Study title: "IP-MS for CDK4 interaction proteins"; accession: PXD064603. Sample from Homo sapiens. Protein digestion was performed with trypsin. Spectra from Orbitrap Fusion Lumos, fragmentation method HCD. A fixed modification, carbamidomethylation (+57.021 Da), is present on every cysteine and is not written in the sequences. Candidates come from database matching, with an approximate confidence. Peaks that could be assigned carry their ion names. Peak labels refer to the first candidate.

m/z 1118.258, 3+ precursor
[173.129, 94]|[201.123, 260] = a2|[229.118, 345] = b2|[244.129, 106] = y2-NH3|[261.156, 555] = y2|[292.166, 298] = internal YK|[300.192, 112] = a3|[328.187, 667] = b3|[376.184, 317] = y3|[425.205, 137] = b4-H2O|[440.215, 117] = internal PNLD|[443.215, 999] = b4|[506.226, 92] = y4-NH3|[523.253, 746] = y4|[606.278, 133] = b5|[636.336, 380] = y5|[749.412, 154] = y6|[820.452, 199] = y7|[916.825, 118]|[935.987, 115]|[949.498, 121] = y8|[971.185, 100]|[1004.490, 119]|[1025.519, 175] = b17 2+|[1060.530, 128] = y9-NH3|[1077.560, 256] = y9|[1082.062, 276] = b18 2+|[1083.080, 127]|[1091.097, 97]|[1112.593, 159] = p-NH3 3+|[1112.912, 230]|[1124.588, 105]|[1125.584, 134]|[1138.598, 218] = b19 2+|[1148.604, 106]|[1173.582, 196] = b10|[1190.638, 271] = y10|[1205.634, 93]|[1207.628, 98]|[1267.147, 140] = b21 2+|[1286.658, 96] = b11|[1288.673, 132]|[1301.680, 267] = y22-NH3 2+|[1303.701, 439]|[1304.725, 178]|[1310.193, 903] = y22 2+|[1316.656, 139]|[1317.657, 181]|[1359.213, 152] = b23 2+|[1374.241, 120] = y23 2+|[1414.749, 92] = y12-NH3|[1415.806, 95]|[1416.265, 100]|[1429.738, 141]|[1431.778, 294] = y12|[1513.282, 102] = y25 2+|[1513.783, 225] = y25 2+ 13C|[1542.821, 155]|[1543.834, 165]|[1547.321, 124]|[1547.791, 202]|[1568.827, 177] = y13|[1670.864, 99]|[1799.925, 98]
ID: [Formyl]-SIVDYKPNLDLLEQQHQLIQEALIFDNK (tentative, 60%) or S[Formyl]IVDYKPNLDLLEQQHQLIQEALIFDNK (doubtful, 20%)
Too few site-determining ions to place the modification firmly.